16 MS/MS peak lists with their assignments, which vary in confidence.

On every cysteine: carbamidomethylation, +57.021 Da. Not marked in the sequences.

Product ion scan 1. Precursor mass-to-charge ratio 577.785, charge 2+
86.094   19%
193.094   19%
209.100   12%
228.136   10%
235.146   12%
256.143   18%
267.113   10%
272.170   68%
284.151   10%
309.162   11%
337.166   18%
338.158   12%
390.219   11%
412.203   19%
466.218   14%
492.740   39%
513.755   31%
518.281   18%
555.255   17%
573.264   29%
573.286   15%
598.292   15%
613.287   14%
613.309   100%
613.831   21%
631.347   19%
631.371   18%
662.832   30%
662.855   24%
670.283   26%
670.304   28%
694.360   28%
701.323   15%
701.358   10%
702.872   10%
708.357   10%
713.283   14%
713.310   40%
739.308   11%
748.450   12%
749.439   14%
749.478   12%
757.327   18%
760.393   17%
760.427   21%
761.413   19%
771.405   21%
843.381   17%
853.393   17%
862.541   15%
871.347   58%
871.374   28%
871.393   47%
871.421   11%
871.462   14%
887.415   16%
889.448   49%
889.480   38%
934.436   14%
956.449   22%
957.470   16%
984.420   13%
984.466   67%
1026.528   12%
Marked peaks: 272.170 y2; 573.264 y5; 701.323 y6; 887.415 y7; 984.466 y8; 492.740 y8^2; 555.255 y5-H2O; 86.094 L/I immonium
Best candidate: GLPWQGEDPR
Match confidence: secure
Calculated mass: 1153.5516 Da
Explained intensity: 19%

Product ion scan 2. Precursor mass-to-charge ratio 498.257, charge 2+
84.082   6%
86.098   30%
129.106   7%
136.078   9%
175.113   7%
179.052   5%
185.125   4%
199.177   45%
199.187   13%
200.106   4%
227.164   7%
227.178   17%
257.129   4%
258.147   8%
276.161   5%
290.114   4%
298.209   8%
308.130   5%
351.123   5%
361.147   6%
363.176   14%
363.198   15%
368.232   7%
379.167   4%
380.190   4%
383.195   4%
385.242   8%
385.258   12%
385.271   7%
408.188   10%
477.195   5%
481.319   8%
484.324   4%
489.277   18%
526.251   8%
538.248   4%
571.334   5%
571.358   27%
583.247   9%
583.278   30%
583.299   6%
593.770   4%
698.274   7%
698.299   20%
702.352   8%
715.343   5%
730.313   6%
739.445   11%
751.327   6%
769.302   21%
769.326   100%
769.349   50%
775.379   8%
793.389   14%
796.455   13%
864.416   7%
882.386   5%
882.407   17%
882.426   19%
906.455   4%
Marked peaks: 526.251 y4; 583.278 y5; 698.299 y6; 769.326 y7; 882.426 y8; 227.178 b2; 298.209 b3; 258.147 y2-H2O; 751.327 y7-H2O; 864.416 y8-H2O; 702.352 b7-H2O; 199.177 a2; 84.082 K-NH3 immonium; 86.098 L/I immonium; 136.078 Y immonium
Best candidate: LLADGYSEK
Match confidence: secure
Calculated mass: 994.4971 Da
Explained intensity: 44%

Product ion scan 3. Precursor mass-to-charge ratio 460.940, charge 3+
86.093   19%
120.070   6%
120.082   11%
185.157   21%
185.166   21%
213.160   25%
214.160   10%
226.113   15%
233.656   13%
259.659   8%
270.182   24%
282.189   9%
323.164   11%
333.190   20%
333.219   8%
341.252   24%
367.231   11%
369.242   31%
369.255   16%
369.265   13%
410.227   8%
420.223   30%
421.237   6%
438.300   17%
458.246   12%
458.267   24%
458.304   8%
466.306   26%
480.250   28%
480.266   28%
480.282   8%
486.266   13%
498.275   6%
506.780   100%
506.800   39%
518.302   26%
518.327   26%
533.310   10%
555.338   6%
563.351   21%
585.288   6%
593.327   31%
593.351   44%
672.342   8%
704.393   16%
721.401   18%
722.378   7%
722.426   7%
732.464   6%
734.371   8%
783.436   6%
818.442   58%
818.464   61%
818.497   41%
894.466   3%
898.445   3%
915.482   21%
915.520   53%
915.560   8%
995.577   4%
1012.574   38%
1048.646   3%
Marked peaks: 333.190 y2; 480.266 y3; 593.351 y4; 721.401 y5; 818.464 y6; 915.520 y7; 458.267 y7^2; 1012.574 y8; 506.780 y8^2; 213.160 b2; 270.182 b3; 369.255 b4; 466.306 b5; 563.351 b6; 1048.646 b10; 704.393 y5-NH3; 498.275 y8-NH3^2; 185.166 a2; 533.310 internal PPPQI; 120.082 F immonium
Best candidate: VLGVPPPQIFWK
Match confidence: secure
Calculated mass: 1379.7965 Da
Explained intensity: 47%

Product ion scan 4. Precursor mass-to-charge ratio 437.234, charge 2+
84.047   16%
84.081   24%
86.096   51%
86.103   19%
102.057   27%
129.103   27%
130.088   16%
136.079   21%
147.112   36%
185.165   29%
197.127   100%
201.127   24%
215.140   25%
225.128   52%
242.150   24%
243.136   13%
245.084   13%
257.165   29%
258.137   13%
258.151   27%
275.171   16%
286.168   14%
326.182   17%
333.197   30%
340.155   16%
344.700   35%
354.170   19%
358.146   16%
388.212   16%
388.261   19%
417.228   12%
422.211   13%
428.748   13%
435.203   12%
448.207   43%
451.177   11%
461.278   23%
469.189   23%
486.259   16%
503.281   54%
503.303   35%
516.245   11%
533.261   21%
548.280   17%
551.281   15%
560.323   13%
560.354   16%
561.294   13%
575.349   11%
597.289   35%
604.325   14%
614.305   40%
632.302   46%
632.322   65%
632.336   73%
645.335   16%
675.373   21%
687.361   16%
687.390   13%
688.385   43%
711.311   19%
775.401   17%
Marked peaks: 147.112 y1; 503.281 y4; 632.322 y5; 242.150 b2; 129.103 y1-H2O; 130.088 y1-NH3; 486.259 y4-NH3; 243.136 y4-H2O^2; 614.305 y5-H2O; 225.128 b2-NH3; 354.170 b3-NH3; 84.081 K-NH3 immonium; 86.096 L/I immonium; 102.057 E immonium
Best candidate: QLEEQVK
Match confidence: outside chance
Not ruled out: LQEDLQK [outside chance]

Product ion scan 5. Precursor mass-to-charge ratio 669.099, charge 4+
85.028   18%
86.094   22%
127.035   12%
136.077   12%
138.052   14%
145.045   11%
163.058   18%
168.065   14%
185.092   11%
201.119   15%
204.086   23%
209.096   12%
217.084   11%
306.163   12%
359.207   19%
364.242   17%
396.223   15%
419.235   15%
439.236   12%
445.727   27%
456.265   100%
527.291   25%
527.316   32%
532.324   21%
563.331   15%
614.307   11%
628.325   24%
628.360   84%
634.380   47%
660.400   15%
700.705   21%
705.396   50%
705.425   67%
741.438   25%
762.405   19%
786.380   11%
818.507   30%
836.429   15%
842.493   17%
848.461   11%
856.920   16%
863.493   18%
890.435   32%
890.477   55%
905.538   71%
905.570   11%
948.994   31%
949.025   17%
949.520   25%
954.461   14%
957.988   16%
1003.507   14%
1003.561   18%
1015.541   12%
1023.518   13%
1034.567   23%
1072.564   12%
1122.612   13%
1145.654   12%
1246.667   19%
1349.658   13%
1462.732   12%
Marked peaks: 359.207 y3; 456.265 y4; 527.291 y5; 741.438 y7; 1246.667 y12; 419.235 b4; 532.324 b5; 890.435 b8; 445.727 b8^2; 1003.507 b9; 1023.518 b19^2; 439.236 y4-NH3; 306.163 y6-NH3^2; 201.119 b4-H2O^2; 856.920 b16-H2O^2; 86.094 L/I immonium; 136.077 Y immonium
Best candidate: PAHLLQDDISSSYTTTTTITAPPSR
Match confidence: probable
Calculated mass: 2672.3293 Da
Explained intensity: 28%

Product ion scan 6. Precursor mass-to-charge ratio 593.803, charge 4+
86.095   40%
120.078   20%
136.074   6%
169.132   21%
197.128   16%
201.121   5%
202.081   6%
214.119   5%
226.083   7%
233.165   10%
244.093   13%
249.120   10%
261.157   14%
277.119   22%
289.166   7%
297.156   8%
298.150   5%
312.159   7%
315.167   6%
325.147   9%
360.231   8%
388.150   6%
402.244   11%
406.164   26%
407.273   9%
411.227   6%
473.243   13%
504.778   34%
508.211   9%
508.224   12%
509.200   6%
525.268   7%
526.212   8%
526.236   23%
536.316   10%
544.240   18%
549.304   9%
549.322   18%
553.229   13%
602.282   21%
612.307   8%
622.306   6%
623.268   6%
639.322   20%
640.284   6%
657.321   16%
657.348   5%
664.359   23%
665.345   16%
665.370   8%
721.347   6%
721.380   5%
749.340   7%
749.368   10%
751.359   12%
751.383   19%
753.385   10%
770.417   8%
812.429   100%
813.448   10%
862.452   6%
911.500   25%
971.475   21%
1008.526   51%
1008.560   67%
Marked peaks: 289.166 y2; 402.244 y3; 549.322 y4; 664.359 y5; 751.383 y6; 971.475 y8; 261.157 b2; 360.231 b3; 770.417 b7-H2O; 233.165 a2; 86.095 L/I immonium; 136.074 Y immonium
Best candidate: FLVLDEADGLLSQGYSDFINR
Match confidence: probable
Calculated mass: 2371.1696 Da
Explained intensity: 19%

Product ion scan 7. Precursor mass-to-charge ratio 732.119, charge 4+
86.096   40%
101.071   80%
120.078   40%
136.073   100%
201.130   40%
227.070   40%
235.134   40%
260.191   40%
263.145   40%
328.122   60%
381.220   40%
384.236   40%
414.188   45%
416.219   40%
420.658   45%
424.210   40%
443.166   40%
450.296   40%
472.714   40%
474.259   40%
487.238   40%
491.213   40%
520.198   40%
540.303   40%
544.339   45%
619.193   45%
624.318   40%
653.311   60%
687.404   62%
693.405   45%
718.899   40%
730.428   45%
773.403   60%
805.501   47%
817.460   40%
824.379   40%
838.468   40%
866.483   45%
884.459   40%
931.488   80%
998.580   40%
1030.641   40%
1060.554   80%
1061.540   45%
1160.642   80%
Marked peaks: 687.404 y6; 931.488 y8; 414.188 b4; 624.318 b6; 884.459 b8; 86.096 L/I immonium; 101.071 Q immonium; 120.078 F immonium; 136.073 Y immonium
Best candidate: GPQMPLIFLYVVDTCMEDEDLQALK
Match confidence: uncertain

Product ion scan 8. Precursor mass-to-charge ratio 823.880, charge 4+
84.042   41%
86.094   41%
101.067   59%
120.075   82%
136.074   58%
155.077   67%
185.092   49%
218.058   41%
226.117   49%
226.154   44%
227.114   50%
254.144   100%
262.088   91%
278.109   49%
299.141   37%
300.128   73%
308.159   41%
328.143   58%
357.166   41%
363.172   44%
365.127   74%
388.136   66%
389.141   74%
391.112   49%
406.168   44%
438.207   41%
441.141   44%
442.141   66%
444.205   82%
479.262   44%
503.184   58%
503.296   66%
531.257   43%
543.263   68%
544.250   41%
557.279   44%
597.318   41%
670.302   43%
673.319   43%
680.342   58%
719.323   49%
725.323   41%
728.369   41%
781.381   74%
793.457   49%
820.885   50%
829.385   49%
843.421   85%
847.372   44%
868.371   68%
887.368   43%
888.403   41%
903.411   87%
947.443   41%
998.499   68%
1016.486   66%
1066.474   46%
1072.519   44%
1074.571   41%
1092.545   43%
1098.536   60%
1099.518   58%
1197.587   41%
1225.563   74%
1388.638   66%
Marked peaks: 444.205 y3; 543.263 y4; 680.342 y5; 531.257 y8^2; 820.885 y13^2; 406.168 b3; 903.411 b8; 1016.486 b9; 389.141 b3-NH3; 503.184 b4-NH3; 86.094 L/I immonium; 136.074 Y immonium
Best candidate: QNYNPQTGIFTCEVPGVYYFAYHVHCK
Match confidence: probable
Calculated mass: 3291.4906 Da
Explained intensity: 20%

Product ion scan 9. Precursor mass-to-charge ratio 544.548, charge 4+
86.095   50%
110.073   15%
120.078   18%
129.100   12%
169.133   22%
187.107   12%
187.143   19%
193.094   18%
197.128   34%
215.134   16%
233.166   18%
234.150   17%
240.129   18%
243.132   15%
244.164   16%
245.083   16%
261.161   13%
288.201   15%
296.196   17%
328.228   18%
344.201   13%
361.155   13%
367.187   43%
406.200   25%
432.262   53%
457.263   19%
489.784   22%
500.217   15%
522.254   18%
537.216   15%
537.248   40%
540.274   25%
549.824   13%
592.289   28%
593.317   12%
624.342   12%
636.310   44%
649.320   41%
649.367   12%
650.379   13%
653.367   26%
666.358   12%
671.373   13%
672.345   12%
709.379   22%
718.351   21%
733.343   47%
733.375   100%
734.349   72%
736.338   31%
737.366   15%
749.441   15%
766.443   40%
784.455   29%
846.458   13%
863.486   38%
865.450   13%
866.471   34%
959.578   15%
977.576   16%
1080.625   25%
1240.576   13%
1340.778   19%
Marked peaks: 288.201 y2; 432.262 y4; 592.289 y5; 649.320 y6; 736.338 y7; 1240.576 y11; 261.161 b2; 549.824 b9^2; 1340.778 b11; 737.366 y13-NH3^2; 344.201 b3-H2O; 1080.625 b9-H2O; 233.166 a2; 406.200 internal YLE; 86.095 L/I immonium; 110.073 H immonium; 120.078 F immonium
Best candidate: LFTLPLLHYLEVSGCGSLR
Match confidence: secure
Calculated mass: 2174.1558 Da
Explained intensity: 27%

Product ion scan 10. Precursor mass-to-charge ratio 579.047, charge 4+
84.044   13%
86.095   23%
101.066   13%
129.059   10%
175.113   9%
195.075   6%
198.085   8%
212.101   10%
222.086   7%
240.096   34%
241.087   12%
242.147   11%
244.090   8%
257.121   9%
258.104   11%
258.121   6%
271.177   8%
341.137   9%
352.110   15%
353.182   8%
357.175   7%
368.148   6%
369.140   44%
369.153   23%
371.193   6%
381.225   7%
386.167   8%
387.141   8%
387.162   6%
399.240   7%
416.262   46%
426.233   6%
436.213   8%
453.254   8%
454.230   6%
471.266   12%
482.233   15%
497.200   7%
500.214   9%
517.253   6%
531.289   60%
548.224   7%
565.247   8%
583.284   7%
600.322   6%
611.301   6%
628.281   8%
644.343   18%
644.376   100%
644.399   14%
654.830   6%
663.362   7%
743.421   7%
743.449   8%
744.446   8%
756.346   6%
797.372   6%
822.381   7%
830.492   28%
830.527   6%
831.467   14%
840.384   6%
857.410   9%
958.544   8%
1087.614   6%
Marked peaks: 416.262 y3; 531.289 y4; 644.376 y5; 743.449 y6; 958.544 y8; 258.104 b2; 756.346 b6; 857.410 b7; 271.177 y2-NH3; 399.240 y3-NH3; 471.266 y8-NH3^2; 240.096 b2-H2O; 369.140 b3-H2O; 482.233 b4-H2O; 840.384 b7-NH3; 353.182 internal QEL-H2O; 371.193 internal QEL; 386.167 internal QQE; 84.044 E-H2O immonium; 86.095 L/I immonium
Best candidate: EQELQQTLQQEQSVLDQLR
Match confidence: probable
Calculated mass: 2312.1608 Da
Explained intensity: 51%

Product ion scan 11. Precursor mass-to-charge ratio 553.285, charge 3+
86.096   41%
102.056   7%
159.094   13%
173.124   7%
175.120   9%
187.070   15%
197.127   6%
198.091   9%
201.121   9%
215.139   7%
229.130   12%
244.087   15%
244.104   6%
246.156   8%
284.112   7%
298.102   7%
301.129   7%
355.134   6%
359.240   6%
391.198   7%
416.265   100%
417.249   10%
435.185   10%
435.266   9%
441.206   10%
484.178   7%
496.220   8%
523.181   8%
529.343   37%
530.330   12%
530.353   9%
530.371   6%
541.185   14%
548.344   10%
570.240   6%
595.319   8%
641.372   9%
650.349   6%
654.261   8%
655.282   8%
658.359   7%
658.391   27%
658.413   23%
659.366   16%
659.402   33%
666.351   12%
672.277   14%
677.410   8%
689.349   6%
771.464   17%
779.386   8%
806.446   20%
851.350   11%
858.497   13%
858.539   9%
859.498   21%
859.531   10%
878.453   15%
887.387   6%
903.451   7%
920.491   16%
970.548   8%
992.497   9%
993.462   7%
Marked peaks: 175.120 y1; 246.156 y2; 359.240 y3; 416.265 y4; 529.343 y5; 658.391 y6; 771.464 y7; 858.497 y8; 187.070 b2; 672.277 b7; 887.387 b9; 229.130 y2-NH3; 641.372 y6-NH3; 298.102 b3-H2O; 541.185 b6-H2O; 654.261 b7-H2O; 102.056 a1; 86.096 L/I immonium
Best candidate: EGEGEGLQSLEIGIAR
Match confidence: secure
Calculated mass: 1656.8319 Da
Explained intensity: 43%

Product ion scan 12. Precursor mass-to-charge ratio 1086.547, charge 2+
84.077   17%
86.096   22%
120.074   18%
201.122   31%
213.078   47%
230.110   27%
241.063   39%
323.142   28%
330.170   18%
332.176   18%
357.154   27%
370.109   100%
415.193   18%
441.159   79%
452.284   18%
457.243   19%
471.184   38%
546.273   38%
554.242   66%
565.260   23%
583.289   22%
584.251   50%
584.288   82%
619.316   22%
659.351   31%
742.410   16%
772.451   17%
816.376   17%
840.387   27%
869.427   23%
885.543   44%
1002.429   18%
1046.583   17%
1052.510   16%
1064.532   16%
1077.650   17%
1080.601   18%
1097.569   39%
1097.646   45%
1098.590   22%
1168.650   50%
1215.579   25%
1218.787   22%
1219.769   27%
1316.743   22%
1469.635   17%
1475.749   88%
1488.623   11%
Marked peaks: 546.273 y4; 659.351 y5; 772.451 y6; 885.543 y7; 1168.650 y10; 1475.749 y12; 471.184 b5; 415.193 y3-NH3; 1080.601 y9-NH3; 86.096 L/I immonium
Best candidate: [-17.0265]-QSSANLLCFAPDLIINEQR
Match confidence: probable
Calculated mass: 2171.0681 Da
Explained intensity: 24%

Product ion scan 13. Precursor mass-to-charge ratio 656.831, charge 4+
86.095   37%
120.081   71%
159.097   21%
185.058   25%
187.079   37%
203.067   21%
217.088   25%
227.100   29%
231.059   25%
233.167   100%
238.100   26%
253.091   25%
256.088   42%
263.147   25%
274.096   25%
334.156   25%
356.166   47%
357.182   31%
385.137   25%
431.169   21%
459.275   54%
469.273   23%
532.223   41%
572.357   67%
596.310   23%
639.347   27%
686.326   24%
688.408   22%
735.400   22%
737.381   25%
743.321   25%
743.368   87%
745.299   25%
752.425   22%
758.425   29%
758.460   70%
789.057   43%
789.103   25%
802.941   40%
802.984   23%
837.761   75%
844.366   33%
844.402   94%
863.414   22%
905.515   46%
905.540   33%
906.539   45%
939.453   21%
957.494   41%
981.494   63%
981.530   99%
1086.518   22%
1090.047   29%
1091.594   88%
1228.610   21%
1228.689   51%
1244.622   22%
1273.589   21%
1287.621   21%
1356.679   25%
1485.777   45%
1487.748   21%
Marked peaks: 459.275 y4; 572.357 y5; 758.425 y6; 905.515 y7; 1091.594 y8; 1356.679 y10; 743.368 y11^2; 981.494 y15^2; 233.167 a2; 86.095 L/I immonium; 120.081 F immonium
Best candidate: IFGESEPEIHEQHWFWIGLNR
Match confidence: probable
Calculated mass: 2623.2608 Da
Explained intensity: 29%

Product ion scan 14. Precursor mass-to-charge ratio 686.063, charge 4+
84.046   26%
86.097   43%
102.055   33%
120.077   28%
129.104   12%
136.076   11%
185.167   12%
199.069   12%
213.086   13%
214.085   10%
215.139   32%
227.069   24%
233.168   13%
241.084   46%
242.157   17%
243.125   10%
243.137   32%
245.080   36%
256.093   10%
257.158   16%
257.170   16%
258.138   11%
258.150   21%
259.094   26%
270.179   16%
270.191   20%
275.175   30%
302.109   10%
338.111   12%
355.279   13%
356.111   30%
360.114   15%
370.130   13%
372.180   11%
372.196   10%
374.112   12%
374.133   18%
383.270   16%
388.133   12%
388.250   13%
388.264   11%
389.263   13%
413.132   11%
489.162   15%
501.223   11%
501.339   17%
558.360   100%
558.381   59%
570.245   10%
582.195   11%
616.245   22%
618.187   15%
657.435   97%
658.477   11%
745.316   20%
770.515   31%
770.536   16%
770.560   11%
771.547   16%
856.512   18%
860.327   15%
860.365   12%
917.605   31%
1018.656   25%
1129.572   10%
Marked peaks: 275.175 y2; 388.250 y3; 501.339 y4; 558.360 y5; 657.435 y6; 770.515 y7; 917.605 y8; 1018.656 y9; 243.137 b2; 372.180 b3; 501.223 b4; 616.245 b5; 860.327 b7; 129.104 y1-H2O; 258.150 y2-NH3; 215.139 a2; 383.270 internal LVGL; 84.046 E-H2O immonium; 86.097 L/I immonium; 102.055 E immonium
Best candidate: LEEEDEDEEDGESGCTFLVGLIQK
Match confidence: probable
Calculated mass: 2740.1909 Da
Explained intensity: 45%

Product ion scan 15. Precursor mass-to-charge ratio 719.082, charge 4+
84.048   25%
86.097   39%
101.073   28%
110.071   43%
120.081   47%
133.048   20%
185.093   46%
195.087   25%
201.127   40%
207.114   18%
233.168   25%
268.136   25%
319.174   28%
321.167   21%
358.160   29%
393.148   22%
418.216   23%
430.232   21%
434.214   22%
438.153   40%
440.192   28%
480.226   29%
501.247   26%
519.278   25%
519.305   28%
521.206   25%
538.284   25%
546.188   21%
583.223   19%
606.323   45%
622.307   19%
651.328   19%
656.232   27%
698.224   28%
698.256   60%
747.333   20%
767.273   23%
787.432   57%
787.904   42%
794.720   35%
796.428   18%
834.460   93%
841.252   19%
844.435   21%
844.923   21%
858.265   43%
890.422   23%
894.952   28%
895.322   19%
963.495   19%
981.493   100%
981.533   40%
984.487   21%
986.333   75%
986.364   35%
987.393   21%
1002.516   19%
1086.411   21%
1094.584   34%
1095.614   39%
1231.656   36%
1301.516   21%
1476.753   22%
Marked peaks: 319.174 y3; 606.323 y6; 981.493 y9; 1094.584 y10; 1231.656 y11; 430.232 y12^3; 1476.753 y14; 844.435 y16^2; 894.952 y17^2; 698.224 b6; 858.265 b7; 986.333 b8; 963.495 y9-H2O; 841.252 b7-NH3; 480.226 internal PSTGH; 86.097 L/I immonium; 110.071 H immonium; 120.081 F immonium
Best candidate: SNEHDDCQVTNPSTGHLFDLSSLSGR
Match confidence: probable
Calculated mass: 2872.2682 Da
Explained intensity: 34%

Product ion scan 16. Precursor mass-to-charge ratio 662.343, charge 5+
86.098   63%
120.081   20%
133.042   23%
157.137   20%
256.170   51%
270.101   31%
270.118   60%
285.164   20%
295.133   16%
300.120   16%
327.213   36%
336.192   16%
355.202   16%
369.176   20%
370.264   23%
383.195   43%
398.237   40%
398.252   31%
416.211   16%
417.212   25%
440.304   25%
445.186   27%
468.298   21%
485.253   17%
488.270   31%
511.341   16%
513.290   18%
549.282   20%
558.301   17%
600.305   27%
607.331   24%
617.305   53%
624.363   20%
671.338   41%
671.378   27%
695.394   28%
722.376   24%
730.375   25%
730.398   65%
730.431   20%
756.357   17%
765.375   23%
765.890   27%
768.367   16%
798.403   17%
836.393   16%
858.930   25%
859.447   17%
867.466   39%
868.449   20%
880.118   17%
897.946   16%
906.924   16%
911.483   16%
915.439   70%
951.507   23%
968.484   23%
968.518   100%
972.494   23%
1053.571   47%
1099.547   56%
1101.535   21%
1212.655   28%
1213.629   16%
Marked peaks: 417.212 y3; 488.270 y4; 617.305 y5; 730.375 y6; 968.484 y8; 1099.547 y9; 671.338 y11^2; 765.375 y13^2; 915.439 y16^2; 256.170 b3; 398.237 b5; 756.357 y13-H2O^2; 906.924 y16-NH3^2; 383.195 internal PGDL; 86.098 L/I immonium; 133.042 C(cam) immonium
Best candidate: AALAALCPGDLIQAINGESTELMTHLEAQNR
Match confidence: probable
Calculated mass: 3306.6337 Da
Explained intensity: 33%

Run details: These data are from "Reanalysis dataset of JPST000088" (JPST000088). Sample: Homo sapiens. The digesting enzyme was trypsin. Run on TripleTOF 5600.